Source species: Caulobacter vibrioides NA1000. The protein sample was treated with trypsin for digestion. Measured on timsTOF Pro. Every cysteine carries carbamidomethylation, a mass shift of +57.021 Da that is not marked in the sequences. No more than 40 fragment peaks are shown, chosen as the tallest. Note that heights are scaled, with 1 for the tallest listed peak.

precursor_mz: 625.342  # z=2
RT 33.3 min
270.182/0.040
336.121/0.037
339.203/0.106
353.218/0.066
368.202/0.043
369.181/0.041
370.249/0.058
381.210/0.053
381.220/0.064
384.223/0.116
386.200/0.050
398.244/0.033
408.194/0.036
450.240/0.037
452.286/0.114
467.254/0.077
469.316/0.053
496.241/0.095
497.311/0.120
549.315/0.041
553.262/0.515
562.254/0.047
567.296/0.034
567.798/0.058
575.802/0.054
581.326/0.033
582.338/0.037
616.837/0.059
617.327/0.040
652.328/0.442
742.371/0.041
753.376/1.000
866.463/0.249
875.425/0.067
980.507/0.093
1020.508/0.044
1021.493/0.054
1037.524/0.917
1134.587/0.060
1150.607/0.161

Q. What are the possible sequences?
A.
- VLGNITVGDYAK (99%)

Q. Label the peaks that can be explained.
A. 270.182 (b3), 336.121 (int(GDY)), 381.210 (y3), 384.223 (b4), 386.200 (int(GNIT)), 496.241 (y4), 497.311 (b5), 553.262 (y5), 567.296 (y11-NH3²⁺), 575.802 (y11²⁺), 581.326 (b6-NH3), 616.837 (precursor-NH3²⁺), 652.328 (y6), 753.376 (y7), 866.463 (y8), 980.507 (y9), 1020.508 (y10-NH3), 1037.524 (y10), 1150.607 (y11)